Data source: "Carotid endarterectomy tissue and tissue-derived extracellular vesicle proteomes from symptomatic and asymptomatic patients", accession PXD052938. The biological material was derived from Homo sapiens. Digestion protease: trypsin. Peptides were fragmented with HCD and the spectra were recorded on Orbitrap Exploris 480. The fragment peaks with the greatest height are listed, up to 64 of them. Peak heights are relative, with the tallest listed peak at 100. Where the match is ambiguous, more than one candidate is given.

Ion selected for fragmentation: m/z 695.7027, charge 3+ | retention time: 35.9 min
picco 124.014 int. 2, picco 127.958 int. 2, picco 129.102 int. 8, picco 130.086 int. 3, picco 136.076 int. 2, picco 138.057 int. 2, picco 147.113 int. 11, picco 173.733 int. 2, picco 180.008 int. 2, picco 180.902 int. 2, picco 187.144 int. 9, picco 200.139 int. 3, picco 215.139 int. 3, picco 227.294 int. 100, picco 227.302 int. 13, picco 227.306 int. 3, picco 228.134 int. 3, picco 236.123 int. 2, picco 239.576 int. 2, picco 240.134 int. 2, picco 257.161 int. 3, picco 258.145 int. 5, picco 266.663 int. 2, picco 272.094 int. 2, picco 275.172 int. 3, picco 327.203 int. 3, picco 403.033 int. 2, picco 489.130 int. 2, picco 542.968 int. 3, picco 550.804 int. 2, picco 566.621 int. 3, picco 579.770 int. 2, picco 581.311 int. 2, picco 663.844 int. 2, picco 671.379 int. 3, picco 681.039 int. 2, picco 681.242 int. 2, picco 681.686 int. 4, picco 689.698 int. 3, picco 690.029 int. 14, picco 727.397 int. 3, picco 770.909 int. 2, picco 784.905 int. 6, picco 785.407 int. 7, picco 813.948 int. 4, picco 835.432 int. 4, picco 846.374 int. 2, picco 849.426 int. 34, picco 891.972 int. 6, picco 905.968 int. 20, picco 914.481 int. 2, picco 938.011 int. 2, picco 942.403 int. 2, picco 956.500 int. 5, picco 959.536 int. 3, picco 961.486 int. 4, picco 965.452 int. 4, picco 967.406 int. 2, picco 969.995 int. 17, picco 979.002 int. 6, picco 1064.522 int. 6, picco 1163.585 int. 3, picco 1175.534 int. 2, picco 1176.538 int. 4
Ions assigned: y1+ (147.113), y2+ (275.172), y9++ (550.804), y11++ (671.379), y13++ (813.948), y14+++ (581.311), b2+ (215.139), b11++ (663.844), b13++ (784.905), b14++ (849.426), b15++ (905.968), b16++ (969.995), y1-H2O+ (129.102), y1-NH3+ (130.086), y2-H2O+ (257.161), y2-NH3+ (258.145), b16-NH3++ (961.486), a2+ (187.144), p-H2O+++ (689.698), p-NH3+++ (690.029), b13++ isotope (785.407)
Likeliest peptide: LTEDREQIRQGLEELQK - 99%
Modified residues: none
Molecular formula: C87H149N27O32
Intensity explained: 42%
Cleavages seen: 10 of 16
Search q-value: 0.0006